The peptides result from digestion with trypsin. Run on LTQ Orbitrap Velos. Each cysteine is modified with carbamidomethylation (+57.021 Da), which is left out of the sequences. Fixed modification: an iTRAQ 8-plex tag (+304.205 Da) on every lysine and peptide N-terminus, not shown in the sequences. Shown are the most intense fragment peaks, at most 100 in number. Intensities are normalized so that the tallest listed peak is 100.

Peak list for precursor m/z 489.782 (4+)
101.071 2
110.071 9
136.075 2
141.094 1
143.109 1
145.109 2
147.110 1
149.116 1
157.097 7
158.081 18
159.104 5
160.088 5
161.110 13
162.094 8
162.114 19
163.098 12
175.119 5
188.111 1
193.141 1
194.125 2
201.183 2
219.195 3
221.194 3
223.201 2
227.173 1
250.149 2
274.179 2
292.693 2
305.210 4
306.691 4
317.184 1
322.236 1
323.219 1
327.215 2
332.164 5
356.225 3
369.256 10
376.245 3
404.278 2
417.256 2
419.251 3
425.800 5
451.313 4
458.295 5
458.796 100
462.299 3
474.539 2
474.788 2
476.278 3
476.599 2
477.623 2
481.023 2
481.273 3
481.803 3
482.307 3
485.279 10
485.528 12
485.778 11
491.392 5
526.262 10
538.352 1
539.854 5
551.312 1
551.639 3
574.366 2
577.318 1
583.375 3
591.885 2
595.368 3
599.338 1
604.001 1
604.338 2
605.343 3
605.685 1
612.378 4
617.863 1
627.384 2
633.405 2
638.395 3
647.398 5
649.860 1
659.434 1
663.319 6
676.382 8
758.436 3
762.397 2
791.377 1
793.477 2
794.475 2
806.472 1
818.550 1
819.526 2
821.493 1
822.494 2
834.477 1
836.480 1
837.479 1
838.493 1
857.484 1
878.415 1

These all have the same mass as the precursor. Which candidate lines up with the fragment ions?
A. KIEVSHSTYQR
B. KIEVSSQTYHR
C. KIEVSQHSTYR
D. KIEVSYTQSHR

C
The counts of b and y ions that match are 7 for A, 7 for B, 12 for C and 7 for D.

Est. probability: 99%
Assigned peaks: [(101.071, "imm Q"), (110.071, "imm H"), (136.075, "imm Y"), (175.119, "y1"), (305.210, "tag ion"), (332.164, "y5^2+"), (369.256, "b1^2+"), (425.800, "b2^2+"), (477.623, "b7^3+"), (481.803, "b3-NH3^2+"), (482.307, "b3-NH3^2+ isotope"), (485.279, "p-H2O^4+"), (485.528, "p-NH3^4+"), (485.778, "p-NH3^4+ isotope"), (526.262, "y4"), (539.854, "b4^2+"), (574.366, "b5-H2O^2+"), (583.375, "b5^2+"), (638.395, "b6-H2O^2+"), (647.398, "b6^2+"), (663.319, "y5"), (791.377, "y6"), (878.415, "y7")]